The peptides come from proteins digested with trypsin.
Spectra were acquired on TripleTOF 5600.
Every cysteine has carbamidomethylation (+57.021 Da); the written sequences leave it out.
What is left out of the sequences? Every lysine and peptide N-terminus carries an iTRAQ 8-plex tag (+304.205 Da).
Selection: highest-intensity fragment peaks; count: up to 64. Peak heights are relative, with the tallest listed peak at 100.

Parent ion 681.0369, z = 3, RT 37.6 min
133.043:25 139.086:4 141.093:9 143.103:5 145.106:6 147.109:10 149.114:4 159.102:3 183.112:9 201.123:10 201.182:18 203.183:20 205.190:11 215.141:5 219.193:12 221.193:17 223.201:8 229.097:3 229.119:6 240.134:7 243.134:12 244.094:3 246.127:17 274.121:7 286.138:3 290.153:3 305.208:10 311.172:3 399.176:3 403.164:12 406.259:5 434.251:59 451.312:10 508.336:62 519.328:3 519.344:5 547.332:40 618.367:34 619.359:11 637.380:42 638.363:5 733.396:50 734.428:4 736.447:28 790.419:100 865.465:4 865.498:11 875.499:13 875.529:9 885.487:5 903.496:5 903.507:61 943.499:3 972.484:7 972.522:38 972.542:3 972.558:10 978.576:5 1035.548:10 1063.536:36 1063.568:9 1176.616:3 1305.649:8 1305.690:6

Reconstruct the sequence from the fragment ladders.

The uncharged mass of the precursor at m/z 681.0369 (3+) is 2040.089 Da.

Reading the y ions from the C-terminus, with water plus a proton (19.018) as the start:
y1 451.312: +432.294 = K(+304.21)
y2 508.336: +57.024 = G
y3 637.380: +129.044 = E
y4 736.447: +99.067 = V
y5 865.498: +129.051 = E
y6 978.576: +113.078 = L/I
Whole peptide (MH+) minus the last y ion: 1062.52 = an unassigned stretch

b series, N-terminal end first, starting from the mass of a proton (1.007):
b1 434.251: +433.244 = E with the terminal +304.21
b2 547.332: +113.081 = L/I
b3 618.367: +71.035 = A
b4 733.396: +115.029 = D
b5 790.419: +57.023 = G
b6 903.507: +113.088 = L/I
b7 1063.536: +160.029 = C(+57.02)
b8 1176.616: +113.080 = L/I
b9 1305.649: +129.033 = E

EIADGLCLEVEGK matches; calculated mass 2040.102 Da. The steps do not tell L from I, so the letters chosen there are not shown by the ladders.

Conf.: 99%
Explained peaks: imm C(cam) at 133.043, internal EV-CO at 201.123, internal EV at 229.119, internal LE at 243.134, internal LC-CO at 246.127, internal LC at 274.121, internal DGL at 286.138, cleaved tag at 305.208, internal CLE at 403.164, a1 at 406.259, b1 at 434.251, y1 at 451.312, y2 at 508.336, a2 at 519.344, b2 at 547.332, b3 at 618.367, y3-H2O at 619.359, y3 at 637.380, b4 at 733.396, y4 at 736.447, b5 at 790.419, y5 at 865.498, b6-H2O at 885.487, b6 at 903.507, y6 at 978.576, b7 at 1063.536, b8 at 1176.616, b9 at 1305.649